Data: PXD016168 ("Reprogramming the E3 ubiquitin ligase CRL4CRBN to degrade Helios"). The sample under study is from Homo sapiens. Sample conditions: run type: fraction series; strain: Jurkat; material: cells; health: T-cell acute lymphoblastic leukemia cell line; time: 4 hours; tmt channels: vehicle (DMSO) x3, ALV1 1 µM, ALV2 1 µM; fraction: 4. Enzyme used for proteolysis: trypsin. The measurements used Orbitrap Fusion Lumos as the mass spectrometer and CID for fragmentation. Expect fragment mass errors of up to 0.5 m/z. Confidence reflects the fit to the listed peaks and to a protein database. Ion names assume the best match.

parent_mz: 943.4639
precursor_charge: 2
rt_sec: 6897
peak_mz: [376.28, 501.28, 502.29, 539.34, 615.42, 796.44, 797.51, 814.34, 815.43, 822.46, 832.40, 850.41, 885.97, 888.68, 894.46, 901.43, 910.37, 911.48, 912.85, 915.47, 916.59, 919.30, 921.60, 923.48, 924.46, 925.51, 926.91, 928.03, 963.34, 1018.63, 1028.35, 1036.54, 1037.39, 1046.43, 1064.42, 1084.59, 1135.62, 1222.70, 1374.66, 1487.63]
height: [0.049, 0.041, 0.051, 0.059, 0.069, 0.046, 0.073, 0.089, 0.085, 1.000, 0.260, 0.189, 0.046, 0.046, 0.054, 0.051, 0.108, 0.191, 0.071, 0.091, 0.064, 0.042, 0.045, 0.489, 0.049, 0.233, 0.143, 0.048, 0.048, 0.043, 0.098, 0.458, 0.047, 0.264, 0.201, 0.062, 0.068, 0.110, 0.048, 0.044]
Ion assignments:
376.28: y1
539.34: y2
822.46: y4
923.48: y5
1036.54: y6
1135.62: y7
1222.70: y8
850.41: b8
963.34: b9
1064.42: b10
1018.63: y6-18
832.40: b8-18
1046.43: b10-18
924.46: y5 M+1
1037.39: y6 M+1
Top hit: C[+57.0215]ETDGTSVLTPWYK[+229.1629], probability 99%
Formula: C81[13C]4H129N18[15N]O27S; Monoisotopic mass: 1884.9131 Da; Share of listed intensity explained: 63%; Bonds covered: 7 of 13; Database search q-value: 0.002; Protein match: Nuclear cap-binding protein subunit 1 (NCBP1, Q09161); Organism: Homo sapiens